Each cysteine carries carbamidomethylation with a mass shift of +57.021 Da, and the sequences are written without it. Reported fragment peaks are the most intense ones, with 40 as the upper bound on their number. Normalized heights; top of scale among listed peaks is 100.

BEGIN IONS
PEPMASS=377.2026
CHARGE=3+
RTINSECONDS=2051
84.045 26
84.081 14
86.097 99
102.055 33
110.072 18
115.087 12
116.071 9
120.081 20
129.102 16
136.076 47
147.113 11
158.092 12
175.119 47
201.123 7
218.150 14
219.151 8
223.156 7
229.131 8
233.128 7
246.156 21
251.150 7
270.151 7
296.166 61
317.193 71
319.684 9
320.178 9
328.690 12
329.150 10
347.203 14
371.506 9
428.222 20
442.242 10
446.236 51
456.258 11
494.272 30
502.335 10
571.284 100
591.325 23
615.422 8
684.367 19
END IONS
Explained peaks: 175.119 y_1, 246.156 y_2, 317.193 y_3, 446.236 y_4, 456.258 b_4, 571.284 b_5, 684.367 b_6, 158.092 y_1-NH3, 229.131 y_2-NH3, 428.222 y_4-H2O, 84.045 immonium E-H2O, 86.097 immonium L/I, 102.055 immonium E
Assignment: GRLEDLEAAR (0.99)
Error: -2.4 ppm
Share of listed intensity explained: 56%
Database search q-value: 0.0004
Neutral mass: 1128.586 Da
Residues whose order the peaks leave open: G1-E4

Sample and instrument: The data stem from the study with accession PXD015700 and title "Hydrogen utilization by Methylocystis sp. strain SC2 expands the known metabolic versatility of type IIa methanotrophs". The sample derives from Methylocystis hydrogenophila. Experimental condition: strain: SC2; material: cells. Proteins were cut into peptides with trypsin. The mass spectrometer used for acquisition was Q Exactive.